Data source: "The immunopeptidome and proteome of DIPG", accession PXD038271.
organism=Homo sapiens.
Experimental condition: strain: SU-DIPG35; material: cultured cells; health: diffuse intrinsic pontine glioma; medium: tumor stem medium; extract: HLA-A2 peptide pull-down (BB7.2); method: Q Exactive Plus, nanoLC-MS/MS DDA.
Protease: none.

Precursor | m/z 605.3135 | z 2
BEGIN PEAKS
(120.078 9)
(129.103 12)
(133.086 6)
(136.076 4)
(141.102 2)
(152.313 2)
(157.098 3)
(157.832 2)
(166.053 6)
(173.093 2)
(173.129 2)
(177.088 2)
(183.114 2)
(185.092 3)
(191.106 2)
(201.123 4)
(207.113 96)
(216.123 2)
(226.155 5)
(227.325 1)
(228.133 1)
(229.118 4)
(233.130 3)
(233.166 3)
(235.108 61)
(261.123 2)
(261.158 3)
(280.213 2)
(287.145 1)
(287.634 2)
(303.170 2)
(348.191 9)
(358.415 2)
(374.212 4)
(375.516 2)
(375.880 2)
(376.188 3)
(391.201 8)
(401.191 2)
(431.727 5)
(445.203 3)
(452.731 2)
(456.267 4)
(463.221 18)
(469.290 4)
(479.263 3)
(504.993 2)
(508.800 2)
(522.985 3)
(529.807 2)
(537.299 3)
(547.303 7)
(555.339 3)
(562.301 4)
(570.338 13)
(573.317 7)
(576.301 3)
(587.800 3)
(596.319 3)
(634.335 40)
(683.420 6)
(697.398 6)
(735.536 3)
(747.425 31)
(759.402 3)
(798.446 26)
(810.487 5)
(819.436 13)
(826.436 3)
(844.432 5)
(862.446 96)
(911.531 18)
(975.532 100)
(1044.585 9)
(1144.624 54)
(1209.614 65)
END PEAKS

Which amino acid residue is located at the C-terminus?
M = methionine.

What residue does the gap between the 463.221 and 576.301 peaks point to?
For a gap of 113.080, the match is leucine or isoleucine (L/I), with residue mass 113.084.

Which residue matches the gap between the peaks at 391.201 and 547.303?
The step is 156.102; arginine (R) has residue mass 156.101 and matches it.

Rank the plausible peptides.
1. SFLDISRPKM(ox) - 99%

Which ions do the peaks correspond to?
166.053 -> y1, 391.201 -> y3, 547.303 -> y4, 634.335 -> y5, 747.425 -> y6, 374.212 -> y6 2+, 862.446 -> y7, 431.727 -> y7 2+, 975.532 -> y8, 235.108 -> b2, 348.191 -> b3, 463.221 -> b4, 576.301 -> b5, 819.436 -> b7, 1044.585 -> b9, 570.338 -> y5-CH4SO, 683.420 -> y6-CH4SO, 798.446 -> y7-CH4SO, 844.432 -> y7-H2O, 911.531 -> y8-CH4SO, 479.263 -> y8-H2O 2+, 207.113 -> a2, 573.317 -> parent-CH4SO 2+, 596.319 -> parent-H2O 2+, 173.129 -> IS-CO internal, 183.114 -> IS-H2O internal, 201.123 -> IS internal, 226.155 -> PK internal, 229.118 -> LD internal, 233.166 -> FL-CO internal, 261.158 -> FL internal, 376.188 -> FLD internal, 469.290 -> SRPK internal

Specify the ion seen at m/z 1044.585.
m/z 1044.585 corresponds to b9, i.e. the first 9 residues (SFLDISRPK), charge 1+.

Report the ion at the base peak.
What appears at m/z 975.532 is y8, namely the last 8 residues (LDISRPKM), charge 1+.